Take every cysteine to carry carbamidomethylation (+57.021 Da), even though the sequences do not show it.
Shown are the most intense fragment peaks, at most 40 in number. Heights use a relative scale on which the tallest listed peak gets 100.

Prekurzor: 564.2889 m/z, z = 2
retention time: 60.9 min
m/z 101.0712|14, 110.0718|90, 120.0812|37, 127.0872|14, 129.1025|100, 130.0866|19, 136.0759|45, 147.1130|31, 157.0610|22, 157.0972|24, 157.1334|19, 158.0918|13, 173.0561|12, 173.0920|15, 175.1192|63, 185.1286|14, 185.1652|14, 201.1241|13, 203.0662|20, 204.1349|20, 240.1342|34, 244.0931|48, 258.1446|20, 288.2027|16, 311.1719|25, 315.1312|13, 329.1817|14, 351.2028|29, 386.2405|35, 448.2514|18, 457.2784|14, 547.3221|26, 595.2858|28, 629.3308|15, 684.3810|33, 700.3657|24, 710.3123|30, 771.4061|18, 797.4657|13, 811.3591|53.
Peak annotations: y1 (147.1130), y4 (386.2405), y5 (457.2784), y7 (629.3308), y8 (700.3657), y9 (771.4061), b2 (173.0561), b3 (244.0931), y1-H2O (129.1025), y1-NH3 (130.0866), y2-NH3 (201.1241), int APA (240.1342), int APAA (311.1719), int AAGN(deam) (315.1312)
Putative peptide: GDALAAGN(deam)APAAK (0.98)
Modified residues: deamidation on N8
Elemental formula: C47H78N14O18
Error: +1.2 ppm
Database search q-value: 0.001
Protein's organism: Bordetella bronchiseptica
Measured neutral mass: 1126.563 Da

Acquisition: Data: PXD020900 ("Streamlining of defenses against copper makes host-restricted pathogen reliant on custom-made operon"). Source species: Bordetella bronchiseptica. Sample conditions: material: cells; medium: Stainer-Scholte medium. The digest was prepared with trypsin. Spectra were acquired on Q Exactive.